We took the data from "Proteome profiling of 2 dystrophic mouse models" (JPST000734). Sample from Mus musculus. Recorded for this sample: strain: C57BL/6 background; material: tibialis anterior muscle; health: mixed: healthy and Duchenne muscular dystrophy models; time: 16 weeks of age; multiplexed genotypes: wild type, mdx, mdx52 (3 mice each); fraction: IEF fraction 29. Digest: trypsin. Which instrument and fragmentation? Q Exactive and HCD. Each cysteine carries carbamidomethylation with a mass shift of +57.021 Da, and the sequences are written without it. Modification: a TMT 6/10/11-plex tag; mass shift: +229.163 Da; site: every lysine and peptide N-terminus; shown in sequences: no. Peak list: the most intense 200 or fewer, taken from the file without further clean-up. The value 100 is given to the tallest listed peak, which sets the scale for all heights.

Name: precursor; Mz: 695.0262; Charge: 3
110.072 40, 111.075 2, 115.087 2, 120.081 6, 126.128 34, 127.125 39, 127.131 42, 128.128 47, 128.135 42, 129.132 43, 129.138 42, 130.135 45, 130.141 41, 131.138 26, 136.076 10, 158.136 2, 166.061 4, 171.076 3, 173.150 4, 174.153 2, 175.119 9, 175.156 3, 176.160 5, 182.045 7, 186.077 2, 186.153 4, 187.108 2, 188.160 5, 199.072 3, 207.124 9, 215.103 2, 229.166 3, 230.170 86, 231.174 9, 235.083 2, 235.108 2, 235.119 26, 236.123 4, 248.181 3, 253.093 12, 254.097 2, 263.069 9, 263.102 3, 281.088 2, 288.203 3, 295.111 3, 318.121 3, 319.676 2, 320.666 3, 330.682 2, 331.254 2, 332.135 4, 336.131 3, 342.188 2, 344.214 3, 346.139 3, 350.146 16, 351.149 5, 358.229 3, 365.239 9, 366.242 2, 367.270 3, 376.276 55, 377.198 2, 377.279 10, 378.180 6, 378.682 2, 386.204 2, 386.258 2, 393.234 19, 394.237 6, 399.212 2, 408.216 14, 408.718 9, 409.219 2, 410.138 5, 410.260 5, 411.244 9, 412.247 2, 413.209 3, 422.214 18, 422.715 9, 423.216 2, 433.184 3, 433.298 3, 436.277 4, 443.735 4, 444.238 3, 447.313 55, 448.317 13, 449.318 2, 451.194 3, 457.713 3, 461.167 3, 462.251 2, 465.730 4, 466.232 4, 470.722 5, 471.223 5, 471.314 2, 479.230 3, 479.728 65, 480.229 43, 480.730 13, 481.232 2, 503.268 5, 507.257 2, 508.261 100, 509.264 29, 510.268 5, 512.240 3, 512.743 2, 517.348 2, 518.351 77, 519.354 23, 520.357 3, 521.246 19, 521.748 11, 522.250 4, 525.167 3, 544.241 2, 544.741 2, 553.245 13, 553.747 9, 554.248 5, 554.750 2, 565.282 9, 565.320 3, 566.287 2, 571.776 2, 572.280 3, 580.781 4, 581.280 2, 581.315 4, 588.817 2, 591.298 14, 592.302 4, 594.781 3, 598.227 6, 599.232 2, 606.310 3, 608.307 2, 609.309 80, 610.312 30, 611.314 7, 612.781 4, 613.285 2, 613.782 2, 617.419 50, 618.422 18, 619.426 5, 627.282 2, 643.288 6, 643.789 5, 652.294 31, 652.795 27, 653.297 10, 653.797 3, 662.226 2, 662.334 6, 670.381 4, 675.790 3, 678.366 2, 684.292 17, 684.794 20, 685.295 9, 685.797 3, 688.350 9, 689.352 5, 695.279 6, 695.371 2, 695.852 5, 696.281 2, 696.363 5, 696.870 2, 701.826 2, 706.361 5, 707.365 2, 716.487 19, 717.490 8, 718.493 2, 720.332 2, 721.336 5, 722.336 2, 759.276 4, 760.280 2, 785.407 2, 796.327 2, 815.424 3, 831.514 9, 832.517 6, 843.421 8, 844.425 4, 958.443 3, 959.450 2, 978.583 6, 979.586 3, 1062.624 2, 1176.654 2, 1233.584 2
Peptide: YN[Deamidated]TPHDM[Oxidation]FDVVAAK
How sure: 99%
Modifications: deamidation on N2 and oxidation on M7
Elemental formula: C88[13C]8H145N19[15N]2O28S
Calculated monoisotopic mass: 2082.0498 Da
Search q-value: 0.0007
Measured neutral mass: 2082.057 Da
Order not shown by the fragments: none
Assignments: 110.07 = imm(H) | 111.08 = imm(H) isotope | 120.08 = imm(F) | 126.13 = reporter | 127.13 = reporter | 127.13 = reporter | 128.13 = reporter | 128.14 = reporter | 129.13 = reporter | 129.14 = reporter | 130.14 = reporter | 130.14 = reporter | 131.14 = reporter | 136.08 = imm(Y) | 187.11 = DV-CO internal | 207.12 = PH-CO internal | 215.10 = DV internal | 230.17 = intact tag | 231.17 = intact tag isotope | 235.11 = FD-CO internal | 235.12 = PH internal | 236.12 = PH internal isotope | 253.09 = HD internal | 254.10 = HD internal isotope | 263.07 = DM[Oxidation] internal | 263.10 = FD internal | 295.11 = M[Oxidation]F internal | 350.15 = PHD internal | 351.15 = PHD internal isotope | 365.24 = a1 | 366.24 = a1 isotope | 376.28 = y1 | 377.28 = y1 isotope | 393.23 = b1 | 394.24 = b1 isotope | 410.14 = DM[Oxidation]F internal | 413.21 = b5-H2O++ | 422.21 = b5++ | 422.72 = b5++ isotope | 423.22 = b5++ 2nd isotope | 447.31 = y2 | 448.32 = y2 isotope | 449.32 = y2 2nd isotope | 451.19 = N[Deamidated]TPH internal | 470.72 = b6-H2O++ | 471.22 = b6-H2O++ isotope | 479.73 = b6++ | 480.23 = b6++ isotope | 480.73 = b6++ 2nd isotope | 481.23 = b6++ 3rd isotope | 508.26 = b2 | 509.26 = b2 isotope | 510.27 = b2 2nd isotope | 518.35 = y3 | 519.35 = y3 isotope | 520.36 = y3 2nd isotope | 525.17 = DM[Oxidation]FD internal | 544.24 = b7-H2O++ | 544.74 = b7-H2O++ isotope | 553.25 = b7++ | 553.75 = b7++ isotope | 554.25 = b7++ 2nd isotope | 554.75 = b7++ 3rd isotope | 581.32 = a3 | 591.30 = b3-H2O | 592.30 = b3-H2O isotope | 609.31 = b3 | 610.31 = b3 isotope | 611.31 = b3 2nd isotope | 617.42 = y4 | 618.42 = y4 isotope | 619.43 = y4 2nd isotope | 678.37 = a4 | 684.29 = b9++ | 684.79 = b9++ isotope | 685.30 = b9++ 2nd isotope | 685.80 = b9++ 3rd isotope | 688.35 = b4-H2O | 689.35 = b4-H2O isotope | 706.36 = b4 | 707.37 = b4 isotope | 716.49 = y5 | 717.49 = y5 isotope | 718.49 = y5 2nd isotope | 759.28 = PHDM[Oxidation]FD internal | 760.28 = PHDM[Oxidation]FD internal isotope | 815.42 = a5 | 831.51 = y6 | 832.52 = y6 isotope | 843.42 = b5 | 844.43 = b5 isotope | 958.44 = b6 | 959.45 = b6 isotope | 978.58 = y7 | 979.59 = y7 isotope | 1176.65 = y9-CH4SO